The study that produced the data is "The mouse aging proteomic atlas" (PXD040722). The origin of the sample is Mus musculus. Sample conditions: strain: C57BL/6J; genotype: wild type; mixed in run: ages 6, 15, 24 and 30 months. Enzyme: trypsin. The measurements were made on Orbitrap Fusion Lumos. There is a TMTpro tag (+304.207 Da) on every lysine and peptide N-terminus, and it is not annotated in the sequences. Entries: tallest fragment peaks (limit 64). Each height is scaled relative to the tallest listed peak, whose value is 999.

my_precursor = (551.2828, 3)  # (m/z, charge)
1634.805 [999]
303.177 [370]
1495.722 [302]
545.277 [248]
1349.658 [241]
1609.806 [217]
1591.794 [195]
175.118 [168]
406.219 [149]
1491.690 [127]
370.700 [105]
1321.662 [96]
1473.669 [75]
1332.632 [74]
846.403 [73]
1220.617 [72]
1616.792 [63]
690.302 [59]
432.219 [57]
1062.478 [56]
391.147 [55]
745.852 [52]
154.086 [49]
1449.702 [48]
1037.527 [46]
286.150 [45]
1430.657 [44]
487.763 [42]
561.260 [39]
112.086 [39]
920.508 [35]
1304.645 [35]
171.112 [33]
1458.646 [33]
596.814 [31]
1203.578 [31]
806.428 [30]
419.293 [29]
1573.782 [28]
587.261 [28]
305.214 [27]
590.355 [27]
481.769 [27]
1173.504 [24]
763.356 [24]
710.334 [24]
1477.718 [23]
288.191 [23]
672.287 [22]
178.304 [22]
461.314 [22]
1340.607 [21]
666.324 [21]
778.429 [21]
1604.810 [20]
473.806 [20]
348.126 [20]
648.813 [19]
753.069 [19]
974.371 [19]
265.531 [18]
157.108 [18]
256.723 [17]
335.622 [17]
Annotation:
112.086 → Imm-R-NH3
157.108 → y1-H2O
175.118 → y1
286.150 → y2-NH3
303.177 → y2
305.214 → intact tag
432.219 → y3
461.314 → b1
481.769 → b5++
545.277 → prec-H2O+++
561.260 → y4
587.261 → y9-H2O++
590.355 → b2
666.324 → b8-H2O++
672.287 → y5-H2O
690.302 → y5
806.428 → b4
846.403 → y6
1062.478 → y8
1173.504 → y9-H2O
1203.578 → b7-NH3
1220.617 → b7
1321.662 → a8
1332.632 → b8-NH3
1349.658 → b8
1477.718 → b9
Best match: RESEREEEQR, probability 99%
Elemental formula: C59[13C]7H111N21[15N]2O26; Calculated monoisotopic mass: 1650.8246 Da; Precursor mass error: +1.2 ppm; Matched intensity: 39%; Source protein: Epidermal growth factor receptor substrate 15 (Eps15, P42567); Residues: 862-871; Order not shown by the fragments: S3-E4